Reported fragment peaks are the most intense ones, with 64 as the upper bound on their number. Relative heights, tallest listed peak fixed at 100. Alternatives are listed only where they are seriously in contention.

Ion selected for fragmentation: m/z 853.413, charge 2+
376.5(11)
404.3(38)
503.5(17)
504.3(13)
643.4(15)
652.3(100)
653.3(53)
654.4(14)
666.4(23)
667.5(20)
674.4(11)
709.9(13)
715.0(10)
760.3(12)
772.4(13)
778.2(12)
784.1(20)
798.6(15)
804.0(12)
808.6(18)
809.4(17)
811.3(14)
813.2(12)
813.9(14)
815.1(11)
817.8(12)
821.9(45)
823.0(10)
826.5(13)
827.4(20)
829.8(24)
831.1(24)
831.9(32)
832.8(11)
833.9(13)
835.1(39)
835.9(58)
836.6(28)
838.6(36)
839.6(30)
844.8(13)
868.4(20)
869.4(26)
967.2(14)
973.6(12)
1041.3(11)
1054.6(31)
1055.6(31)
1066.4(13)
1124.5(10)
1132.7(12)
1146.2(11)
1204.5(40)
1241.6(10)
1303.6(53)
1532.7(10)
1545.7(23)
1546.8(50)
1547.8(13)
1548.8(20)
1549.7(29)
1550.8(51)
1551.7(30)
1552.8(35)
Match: [+304.2071]-VVYGDTDSVMC[+57.0215]R
Reliability: 90%
Other possibilities: none found
PTMs: a TMTpro tag on the N-terminus and carbamidomethylation on C11 | Molecular formula: C65[13C]7H117N17[15N]2O24S2 | Explained intensity: 22% | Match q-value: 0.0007 | From protein: DNA polymerase delta catalytic subunit (POLD1, P28340) | Position in protein: 751-762 | Taxon: Homo sapiens | Stretches of unproven order: G4-D5, T6-D7, S8-R12
Fragment ions: 652.3 y5, 868.4 y7 +TD, 404.3 b1 +[+304.2071]-V, 503.5 b2 +V, 666.4 b3 +Y, 838.6 b5 +GD, 1054.6 b7 +TD, 376.5 a1, 653.3 y5+i

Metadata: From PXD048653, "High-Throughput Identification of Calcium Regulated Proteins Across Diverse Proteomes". In terms of species, the sample is from Homo sapiens. Sample details: strain: HEK293T; material: cell lysate, soluble fraction after heating; treatment: thermal gradient 42-62 °C (PISA); fraction: 2. Proteins were subjected to digestion with trypsin. Acquired on Orbitrap Eclipse with CID. Fragments were measured at unit resolution, so match them within 0.5 m/z.